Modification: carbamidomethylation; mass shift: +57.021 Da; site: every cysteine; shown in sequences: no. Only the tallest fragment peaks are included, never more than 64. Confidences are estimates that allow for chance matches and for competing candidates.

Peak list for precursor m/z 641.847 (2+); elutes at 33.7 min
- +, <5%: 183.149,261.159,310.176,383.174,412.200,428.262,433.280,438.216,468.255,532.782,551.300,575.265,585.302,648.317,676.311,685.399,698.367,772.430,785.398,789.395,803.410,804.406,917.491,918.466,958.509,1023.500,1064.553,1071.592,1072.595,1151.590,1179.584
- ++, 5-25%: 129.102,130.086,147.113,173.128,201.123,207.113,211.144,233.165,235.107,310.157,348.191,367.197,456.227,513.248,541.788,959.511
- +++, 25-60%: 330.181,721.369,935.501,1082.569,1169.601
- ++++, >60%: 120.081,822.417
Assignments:
y_1 +K 147.113
y_2 +Y 310.176
y_3 +G 367.197
y_4 +K[Biotin] 721.369
y_5 +T 822.417
y_6 +I 935.501
y_6^2+ 468.255
y_7 +F 1082.569
y_7^2+ 541.788
y_8 +S 1169.601
y_8^2+ 585.302
b_2 +LS 201.123
b_3 +F 348.191
y_1-H2O 129.102
y_1-NH3 130.086
y_5-H2O 804.406
y_6-H2O 917.491
y_6-NH3 918.466
y_7-H2O 1064.553
y_7-H2O^2+ 532.782
y_8-H2O 1151.590
b_3-H2O 330.181
a_2 173.128
internal SF-CO 207.113
internal FI-CO 233.165
internal SF 235.107
internal FI 261.159
internal K[Biotin]G 412.200
internal TK[Biotin]-H2O 438.216
internal TK[Biotin] 456.227
internal TK[Biotin]G 513.248
internal K[Biotin]GY 575.265
internal TK[Biotin]GY 676.311
immonium F 120.081
Candidate peptides:
1. LSFITK[Biotin]GYK (90%)
Molecular formula: C61H95N13O15S; Explained intensity: 87%; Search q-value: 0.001; Precursor neutral mass: 1281.679 Da; Order taken from the database: none

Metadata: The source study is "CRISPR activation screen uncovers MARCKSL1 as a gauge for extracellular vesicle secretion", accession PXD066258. Taxon: Homo sapiens. The study asks how cells balance plasma membrane budding and late endosome fusion in extracellular vesicle release, following up a CRISPRa screen that identified MARCKSL1 as a regulator of CD63 surface display. These runs are gel bands from TurboID proximity biotinylation pull-downs used to find MARCKSL1 interaction partners in human cells. Peptides were produced with trypsin as the protease. Fragmentation mode: HCD.